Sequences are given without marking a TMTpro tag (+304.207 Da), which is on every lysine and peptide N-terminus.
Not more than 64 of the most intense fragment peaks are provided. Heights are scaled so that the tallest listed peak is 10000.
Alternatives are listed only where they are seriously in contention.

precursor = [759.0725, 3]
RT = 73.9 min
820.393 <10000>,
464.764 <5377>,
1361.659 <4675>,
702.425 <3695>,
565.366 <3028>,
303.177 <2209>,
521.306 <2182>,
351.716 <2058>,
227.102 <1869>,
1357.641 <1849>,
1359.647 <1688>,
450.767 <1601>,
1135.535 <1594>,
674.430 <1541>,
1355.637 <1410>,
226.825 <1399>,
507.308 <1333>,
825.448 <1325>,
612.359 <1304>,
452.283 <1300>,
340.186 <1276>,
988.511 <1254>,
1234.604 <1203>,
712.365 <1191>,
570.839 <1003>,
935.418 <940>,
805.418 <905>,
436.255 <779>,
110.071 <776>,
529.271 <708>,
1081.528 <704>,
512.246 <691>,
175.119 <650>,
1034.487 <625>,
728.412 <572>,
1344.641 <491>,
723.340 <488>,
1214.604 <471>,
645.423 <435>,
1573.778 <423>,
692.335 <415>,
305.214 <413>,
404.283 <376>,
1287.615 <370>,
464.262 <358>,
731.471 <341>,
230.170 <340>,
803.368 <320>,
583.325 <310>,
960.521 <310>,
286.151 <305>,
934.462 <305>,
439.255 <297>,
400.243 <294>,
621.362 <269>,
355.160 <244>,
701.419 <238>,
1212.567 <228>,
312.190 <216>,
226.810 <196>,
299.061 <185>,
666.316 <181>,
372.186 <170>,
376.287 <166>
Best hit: FLHPEIVTVDPGYAEAGR - confident
Modified residues: only the fixed ones
Theoretical neutral mass: 2274.1969 Da
Cleavages seen: 14 of 17
Observed mass: 2274.196 Da
Order not shown by the fragments: Y13-E15, A16-G17
Explained peaks:
  175.119 y1+
  303.177 y3+
  666.316 y6+
  723.340 y7+
  820.393 y8+
  935.418 y9+
  1034.487 y10+
  1135.535 y11+
  1234.604 y12+
  1573.778 y15+
  452.283 b1+
  565.366 b2+
  702.425 b3+
  351.716 b3++
  400.243 b4++
  464.764 b5++
  521.306 b6++
  570.839 b7++
  621.362 b8++
  728.412 b10++
  286.151 y3-NH3+
  803.368 y8-NH3+
  612.359 b8-H2O++
  674.430 a3+
  227.102 PE internal
  340.186 PEI internal
  439.255 PEIV internal
  110.071 imm H
  305.214 intact tag
Further peaks fit a co-eluting peptide: MFELYPEQR (2+), giving y4+ 529.271, b2+ 583.325, y5+ 692.335, b3+ 712.365, y6+ 805.418, b4+ 825.448, y7+ 934.462, b5+ 988.511, y8+ 1081.528, b7+ 1214.604

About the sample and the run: Cleavage enzyme: trypsin. MS instrument: Orbitrap Fusion Lumos.